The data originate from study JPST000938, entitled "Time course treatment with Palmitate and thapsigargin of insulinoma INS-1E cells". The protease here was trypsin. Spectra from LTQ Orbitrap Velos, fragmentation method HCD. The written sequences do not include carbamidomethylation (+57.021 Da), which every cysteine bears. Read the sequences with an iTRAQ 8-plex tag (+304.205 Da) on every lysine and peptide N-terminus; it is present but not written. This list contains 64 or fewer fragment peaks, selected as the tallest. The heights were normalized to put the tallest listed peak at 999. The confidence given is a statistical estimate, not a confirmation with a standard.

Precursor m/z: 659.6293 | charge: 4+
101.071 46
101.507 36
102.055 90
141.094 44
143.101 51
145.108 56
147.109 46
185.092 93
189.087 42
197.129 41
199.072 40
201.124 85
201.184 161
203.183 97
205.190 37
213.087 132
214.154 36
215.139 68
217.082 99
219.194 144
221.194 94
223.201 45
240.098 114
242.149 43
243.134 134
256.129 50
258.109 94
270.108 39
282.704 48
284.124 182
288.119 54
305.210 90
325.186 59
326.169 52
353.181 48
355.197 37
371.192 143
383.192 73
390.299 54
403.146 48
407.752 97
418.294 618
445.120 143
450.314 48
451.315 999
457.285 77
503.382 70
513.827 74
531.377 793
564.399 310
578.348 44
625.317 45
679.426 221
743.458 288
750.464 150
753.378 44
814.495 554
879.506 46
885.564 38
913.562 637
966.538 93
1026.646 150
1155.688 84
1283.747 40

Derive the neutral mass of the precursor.
Neutral mass: 2634.488 Da; formula: (m/z − 1.00728) × 4.

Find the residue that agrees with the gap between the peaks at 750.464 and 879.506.
A gap of 129.042 fits glutamate (E), residue mass 129.043.

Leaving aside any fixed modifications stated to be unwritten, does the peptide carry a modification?
No, none to report.

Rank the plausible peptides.
LLPDAVLEQLTTASEADIK
Reliability: 99%
Other contenders: none

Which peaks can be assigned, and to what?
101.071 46 Imm-Q
101.507 36 ?
102.055 90 Imm-E
141.094 44 ?
143.101 51 ?
145.108 56 ?
147.109 46 ?
185.092 93 PD-CO internal
189.087 42 SE-CO internal
197.129 41 LT-H2O internal
199.072 40 SE-H2O internal
201.124 85 ?
201.184 161 ?
203.183 97 ?
205.190 37 ?
213.087 132 PD internal
214.154 36 QL-CO internal
215.139 68 LT internal
217.082 99 SE internal
219.194 144 ?
221.194 94 ?
223.201 45 ?
240.098 114 EQ-H2O internal
242.149 43 QL internal
243.134 134 LE internal
256.129 50 ?
258.109 94 EQ internal
270.108 39 ASE-H2O internal
282.704 48 y2^2
284.124 182 PDA internal
288.119 54 ASE internal
305.210 90 tag ion
325.186 59 ?
326.169 52 LPD internal
353.181 48 LEQ-H2O internal
355.197 37 ?
371.192 143 LEQ internal
383.192 73 PDAV internal
390.299 54 a1
403.146 48 SEAD internal
407.752 97 ?
418.294 618 b1
445.120 143 ?
450.314 48 ?
451.315 999 y1
457.285 77 ?
503.382 70 a2
513.827 74 ?
531.377 793 b2
564.399 310 y2
578.348 44 ?
625.317 45 PDAVLE internal
679.426 221 y3
743.458 288 b4
750.464 150 y4
753.378 44 ?
814.495 554 b5
879.506 46 y5
885.564 38 a6
913.562 637 b6
966.538 93 y6
1026.646 150 b7
1155.688 84 b8
1283.747 40 b9

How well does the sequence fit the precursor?
Using the theoretical m/z of 659.6308, one obtains an error of -2.3 ppm.

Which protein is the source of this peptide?
Nucleolar protein 7 (Nol7, D3ZAQ6, Rattus norvegicus), residues 157 to 175 (shared; other genes: 1).

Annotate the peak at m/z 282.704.
m/z: 282.704 | Ion: y2^2 | Description: the last 2 residues (IK), charge 2+